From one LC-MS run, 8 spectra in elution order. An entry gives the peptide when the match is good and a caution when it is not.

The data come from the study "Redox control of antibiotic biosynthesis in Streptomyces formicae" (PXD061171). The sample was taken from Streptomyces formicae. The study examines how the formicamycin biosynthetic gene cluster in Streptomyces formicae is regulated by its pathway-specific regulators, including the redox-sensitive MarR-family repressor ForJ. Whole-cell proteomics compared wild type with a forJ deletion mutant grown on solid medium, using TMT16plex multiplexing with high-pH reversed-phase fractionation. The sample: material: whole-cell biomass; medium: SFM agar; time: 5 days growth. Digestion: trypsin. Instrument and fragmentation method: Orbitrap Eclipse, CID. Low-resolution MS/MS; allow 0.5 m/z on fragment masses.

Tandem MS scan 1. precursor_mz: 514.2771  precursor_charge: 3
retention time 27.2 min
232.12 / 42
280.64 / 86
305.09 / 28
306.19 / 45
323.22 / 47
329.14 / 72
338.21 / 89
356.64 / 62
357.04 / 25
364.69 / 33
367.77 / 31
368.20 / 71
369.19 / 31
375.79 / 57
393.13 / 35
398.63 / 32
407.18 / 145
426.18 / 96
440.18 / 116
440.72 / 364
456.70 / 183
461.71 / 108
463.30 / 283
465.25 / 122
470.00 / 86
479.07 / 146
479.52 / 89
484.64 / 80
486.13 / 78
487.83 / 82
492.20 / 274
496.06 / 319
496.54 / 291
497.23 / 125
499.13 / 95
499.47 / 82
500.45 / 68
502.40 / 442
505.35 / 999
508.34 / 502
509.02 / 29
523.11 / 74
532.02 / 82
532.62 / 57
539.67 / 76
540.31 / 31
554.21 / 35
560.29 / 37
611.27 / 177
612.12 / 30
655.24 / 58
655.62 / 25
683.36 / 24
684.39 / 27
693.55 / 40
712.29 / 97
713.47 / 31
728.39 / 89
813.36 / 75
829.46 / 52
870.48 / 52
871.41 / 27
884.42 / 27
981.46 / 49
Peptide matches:
* [TMTpro]-SAPPATTGQGHGR (confidence 0.99)
Error: +1.1 ppm | Backbone bonds with an ion: 9 of 12 | Organism: Streptomyces formicae
Identified fragments: 232.12 (y_2); 426.18 (y_4); 554.21 (y_5); 611.27 (y_6); 306.19 (y_6++); 712.29 (y_7); 356.64 (y_7++); 813.36 (y_8); 407.18 (y_8++); 884.42 (y_9); 981.46 (y_10); 539.67 (y_11++); 463.30 (b_2); 560.29 (b_3); 280.64 (b_3++); 728.39 (b_5); 829.46 (b_6); 456.70 (b_7-H2O++); 508.34 (p-H2O+++); 612.12 (y_6 isotope); 713.47 (y_7 isotope)

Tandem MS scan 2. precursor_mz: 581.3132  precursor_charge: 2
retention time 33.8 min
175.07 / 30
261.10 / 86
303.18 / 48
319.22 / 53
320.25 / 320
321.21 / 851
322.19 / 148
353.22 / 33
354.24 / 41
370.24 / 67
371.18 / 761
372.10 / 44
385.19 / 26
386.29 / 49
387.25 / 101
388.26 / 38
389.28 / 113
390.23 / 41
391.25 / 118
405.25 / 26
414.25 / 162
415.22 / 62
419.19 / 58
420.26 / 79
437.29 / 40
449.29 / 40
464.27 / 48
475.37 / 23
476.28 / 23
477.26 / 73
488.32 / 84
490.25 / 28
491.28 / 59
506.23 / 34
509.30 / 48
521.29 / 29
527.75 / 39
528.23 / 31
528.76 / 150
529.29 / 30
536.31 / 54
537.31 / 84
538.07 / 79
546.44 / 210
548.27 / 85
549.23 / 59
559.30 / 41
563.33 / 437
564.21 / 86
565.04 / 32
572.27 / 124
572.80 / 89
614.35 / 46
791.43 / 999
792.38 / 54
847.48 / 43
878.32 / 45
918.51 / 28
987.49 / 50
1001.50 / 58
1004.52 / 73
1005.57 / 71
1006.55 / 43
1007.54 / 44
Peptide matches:
* [TMTpro]-NEQDPVR (confidence 0.80)
Identified fragments: 175.07 (y_1); 371.18 (y_3); 614.35 (y_5); 419.19 (b_1); 548.27 (b_2); 791.43 (b_4); 987.49 (b_6); 353.22 (y_3-H2O); 354.24 (y_3-NH3); 391.25 (a_1); 572.27 (p-H2O++); 372.10 (y_3 isotope); 792.38 (b_4 isotope)

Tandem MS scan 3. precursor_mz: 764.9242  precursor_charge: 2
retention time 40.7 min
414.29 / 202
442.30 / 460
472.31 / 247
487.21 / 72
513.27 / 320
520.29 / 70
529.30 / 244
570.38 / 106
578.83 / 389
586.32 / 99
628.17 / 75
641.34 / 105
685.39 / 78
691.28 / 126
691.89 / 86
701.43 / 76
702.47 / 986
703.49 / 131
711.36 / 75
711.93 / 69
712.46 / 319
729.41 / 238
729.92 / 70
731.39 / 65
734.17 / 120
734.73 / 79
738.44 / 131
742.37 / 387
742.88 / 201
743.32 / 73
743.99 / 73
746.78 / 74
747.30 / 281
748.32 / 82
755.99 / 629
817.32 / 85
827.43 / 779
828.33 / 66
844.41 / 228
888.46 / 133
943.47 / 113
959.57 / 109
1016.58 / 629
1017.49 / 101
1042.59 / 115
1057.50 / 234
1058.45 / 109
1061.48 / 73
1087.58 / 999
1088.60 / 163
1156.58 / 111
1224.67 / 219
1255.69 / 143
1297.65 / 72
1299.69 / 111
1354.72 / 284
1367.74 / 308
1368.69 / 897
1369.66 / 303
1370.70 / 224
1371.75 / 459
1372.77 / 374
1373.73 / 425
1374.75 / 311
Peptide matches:
* [TMTpro]-HAGAADTEVVVR (confidence 0.99)
Error: +0.6 ppm | Backbone bonds with an ion: 10 of 11 | Organism: Streptomyces formicae
Identified fragments: 472.31 (y_4); 702.47 (y_6); 817.32 (y_7); 888.46 (y_8); 959.57 (y_9); 1016.58 (y_10); 1087.58 (y_11); 442.30 (b_1); 513.27 (b_2); 570.38 (b_3); 641.34 (b_4); 712.46 (b_5); 827.43 (b_6); 1057.50 (b_8); 529.30 (b_8++); 1156.58 (b_9); 578.83 (b_9++); 1255.69 (b_10); 1354.72 (b_11); 685.39 (y_6-NH3); 414.29 (a_1); 755.99 (p-H2O++); 703.49 (y_6 isotope); 828.33 (b_6 isotope); 1017.49 (y_10 isotope); 1058.45 (b_8 isotope); 1088.60 (y_11 isotope)

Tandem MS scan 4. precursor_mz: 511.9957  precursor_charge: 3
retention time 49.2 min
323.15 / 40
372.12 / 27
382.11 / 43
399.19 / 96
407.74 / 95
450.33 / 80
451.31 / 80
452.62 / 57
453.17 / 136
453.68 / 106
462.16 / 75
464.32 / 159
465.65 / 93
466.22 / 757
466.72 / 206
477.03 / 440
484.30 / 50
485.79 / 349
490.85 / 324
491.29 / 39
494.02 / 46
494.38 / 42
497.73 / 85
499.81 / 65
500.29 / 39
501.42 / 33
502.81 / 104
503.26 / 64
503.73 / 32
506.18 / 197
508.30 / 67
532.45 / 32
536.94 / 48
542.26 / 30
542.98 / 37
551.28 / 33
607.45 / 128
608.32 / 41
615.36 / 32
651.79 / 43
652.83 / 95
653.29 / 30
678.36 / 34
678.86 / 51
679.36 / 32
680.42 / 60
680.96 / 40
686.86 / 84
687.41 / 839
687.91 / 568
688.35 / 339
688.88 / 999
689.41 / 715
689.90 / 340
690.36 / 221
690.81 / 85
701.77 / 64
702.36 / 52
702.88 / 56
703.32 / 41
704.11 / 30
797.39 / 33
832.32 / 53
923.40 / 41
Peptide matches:
* [TMTpro]-ARPNAIVGK[TMTpro] (confidence 0.90)
Error: +0.3 ppm | Backbone bonds with an ion: 5 of 8 | Organism: Streptomyces formicae
Identified fragments: 508.30 (y_2); 607.45 (y_3); 453.17 (y_6++); 532.45 (b_2); 407.74 (b_5++); 464.32 (b_6++); 399.19 (b_5-NH3++ or b_5-H2O++); 506.18 (p-H2O+++); 608.32 (y_3 isotope)

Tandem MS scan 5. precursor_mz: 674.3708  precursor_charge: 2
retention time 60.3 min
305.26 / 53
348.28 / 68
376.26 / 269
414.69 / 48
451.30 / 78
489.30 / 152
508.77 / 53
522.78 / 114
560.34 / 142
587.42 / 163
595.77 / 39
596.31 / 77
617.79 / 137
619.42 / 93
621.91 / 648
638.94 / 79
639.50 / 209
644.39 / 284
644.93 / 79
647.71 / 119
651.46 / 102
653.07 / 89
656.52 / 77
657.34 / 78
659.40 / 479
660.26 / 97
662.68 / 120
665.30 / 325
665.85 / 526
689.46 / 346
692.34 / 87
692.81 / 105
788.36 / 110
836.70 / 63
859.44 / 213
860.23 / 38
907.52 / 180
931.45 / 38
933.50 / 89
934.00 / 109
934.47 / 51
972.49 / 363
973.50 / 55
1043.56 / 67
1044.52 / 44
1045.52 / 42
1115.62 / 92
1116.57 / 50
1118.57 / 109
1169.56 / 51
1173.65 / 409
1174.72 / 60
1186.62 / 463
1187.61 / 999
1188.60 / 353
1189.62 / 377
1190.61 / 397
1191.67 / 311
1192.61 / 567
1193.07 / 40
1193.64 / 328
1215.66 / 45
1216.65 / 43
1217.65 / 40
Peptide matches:
* [TMTpro]-ALAEFAHER (confidence 0.99)
Error: +0.2 ppm | Backbone bonds with an ion: 7 of 8 | Organism: Streptomyces formicae
Identified fragments: 659.40 (y_5); 788.36 (y_6); 859.44 (y_7); 972.49 (y_8); 376.26 (b_1); 489.30 (b_2); 560.34 (b_3); 689.46 (b_4); 907.52 (b_6); 522.78 (b_7++); 1173.65 (b_8); 587.42 (b_8++); 348.28 (a_1); 665.85 (p-H2O++); 660.26 (y_5 isotope); 973.50 (y_8 isotope); 1174.72 (b_8 isotope)

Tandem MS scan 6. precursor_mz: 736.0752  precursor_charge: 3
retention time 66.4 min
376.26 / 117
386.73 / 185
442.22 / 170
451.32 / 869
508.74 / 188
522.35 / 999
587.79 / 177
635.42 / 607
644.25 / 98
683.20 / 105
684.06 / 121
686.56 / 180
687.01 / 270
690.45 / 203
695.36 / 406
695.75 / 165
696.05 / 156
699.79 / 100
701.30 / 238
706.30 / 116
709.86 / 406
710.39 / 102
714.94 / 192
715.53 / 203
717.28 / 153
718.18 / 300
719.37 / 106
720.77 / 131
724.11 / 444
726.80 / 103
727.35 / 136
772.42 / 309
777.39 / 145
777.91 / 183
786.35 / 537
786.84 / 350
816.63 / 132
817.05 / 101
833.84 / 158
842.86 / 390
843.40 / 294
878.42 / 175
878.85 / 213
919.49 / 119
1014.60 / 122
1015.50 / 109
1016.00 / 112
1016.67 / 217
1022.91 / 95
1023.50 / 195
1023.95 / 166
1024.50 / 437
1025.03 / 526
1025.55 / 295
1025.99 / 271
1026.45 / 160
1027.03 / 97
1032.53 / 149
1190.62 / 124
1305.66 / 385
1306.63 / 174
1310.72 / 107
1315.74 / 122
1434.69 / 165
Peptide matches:
* [TMTpro]-AWQAGTLGTDEHLAK[TMTpro] (confidence 0.99)
Error: -0.1 ppm | Backbone bonds with an ion: 11 of 14 | Organism: Streptomyces formicae
Identified fragments: 451.32 (y_1); 522.35 (y_2); 635.42 (y_3); 772.42 (y_4); 1016.67 (y_6); 508.74 (y_6++); 587.79 (y_8++); 695.36 (y_10++); 376.26 (b_1); 690.45 (b_3); 919.49 (b_6); 1032.53 (b_7); 1190.62 (b_9); 1305.66 (b_10); 1434.69 (b_11); 718.18 (b_11++); 786.35 (b_12++); 842.86 (b_13++); 878.42 (b_14++); 1014.60 (b_7-H2O); 777.39 (b_12-H2O++); 644.25 (y_9++ or b_10-H2O++); 1306.63 (b_10 isotope)

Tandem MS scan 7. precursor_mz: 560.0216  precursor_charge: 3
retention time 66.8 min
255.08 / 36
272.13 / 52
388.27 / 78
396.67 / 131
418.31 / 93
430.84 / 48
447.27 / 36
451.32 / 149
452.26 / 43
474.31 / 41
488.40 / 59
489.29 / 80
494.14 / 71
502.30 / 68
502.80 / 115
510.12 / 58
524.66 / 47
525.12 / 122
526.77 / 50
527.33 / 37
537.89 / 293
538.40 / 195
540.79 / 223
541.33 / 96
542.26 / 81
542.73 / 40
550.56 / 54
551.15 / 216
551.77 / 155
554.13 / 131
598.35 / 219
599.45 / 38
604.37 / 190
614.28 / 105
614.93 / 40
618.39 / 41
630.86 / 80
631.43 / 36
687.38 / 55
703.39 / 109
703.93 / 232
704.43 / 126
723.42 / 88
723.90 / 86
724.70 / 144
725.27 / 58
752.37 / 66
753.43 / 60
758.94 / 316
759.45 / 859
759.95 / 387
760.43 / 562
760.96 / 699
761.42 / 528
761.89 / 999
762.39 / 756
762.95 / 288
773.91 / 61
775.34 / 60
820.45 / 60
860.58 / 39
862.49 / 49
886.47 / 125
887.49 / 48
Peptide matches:
* [TMTpro]-LGEVLSAK[TMTpro]PR (confidence 0.90)
Error: -0.3 ppm | Backbone bonds with an ion: 6 of 9 | Organism: Streptomyces formicae
Identified fragments: 272.13 (y_2); 704.43 (y_3); 862.49 (y_5); 537.89 (y_7++); 630.86 (y_9++); 418.31 (b_1); 604.37 (b_3); 703.39 (b_4); 703.93 (b_8++); 447.27 (a_2); 554.13 (p-H2O+++)

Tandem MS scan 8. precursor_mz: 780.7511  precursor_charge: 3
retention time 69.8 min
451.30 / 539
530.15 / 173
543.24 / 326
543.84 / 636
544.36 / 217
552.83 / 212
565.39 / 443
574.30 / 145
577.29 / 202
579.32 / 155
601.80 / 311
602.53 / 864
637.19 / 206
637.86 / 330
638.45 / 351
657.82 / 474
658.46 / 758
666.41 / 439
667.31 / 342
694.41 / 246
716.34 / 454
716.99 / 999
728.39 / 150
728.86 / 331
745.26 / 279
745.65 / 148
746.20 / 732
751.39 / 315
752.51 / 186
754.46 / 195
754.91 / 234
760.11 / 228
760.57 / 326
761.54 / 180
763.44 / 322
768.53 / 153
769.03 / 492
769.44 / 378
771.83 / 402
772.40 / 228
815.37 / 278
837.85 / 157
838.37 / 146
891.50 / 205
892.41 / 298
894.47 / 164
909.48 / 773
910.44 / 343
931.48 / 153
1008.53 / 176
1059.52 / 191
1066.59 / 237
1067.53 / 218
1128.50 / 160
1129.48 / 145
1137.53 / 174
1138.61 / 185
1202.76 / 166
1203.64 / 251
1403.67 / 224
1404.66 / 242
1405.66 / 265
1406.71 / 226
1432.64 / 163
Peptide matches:
* [TMTpro]-AGLADQAQSWVGTGENK[TMTpro] (confidence 0.90)
Error: -2.2 ppm | Backbone bonds with an ion: 10 of 16 | Organism: Streptomyces formicae
Identified fragments: 451.30 (y_1); 565.39 (y_2); 694.41 (y_3); 751.39 (y_4); 909.48 (y_6); 1008.53 (y_7); 931.48 (b_7); 1059.52 (b_8); 530.15 (b_8++); 574.30 (b_9++); 716.34 (b_11++); 745.26 (b_12++); 891.50 (y_6-H2O); 892.41 (y_6-NH3); 657.82 (b_10-H2O++); 752.51 (y_4 isotope); 910.44 (y_6 isotope)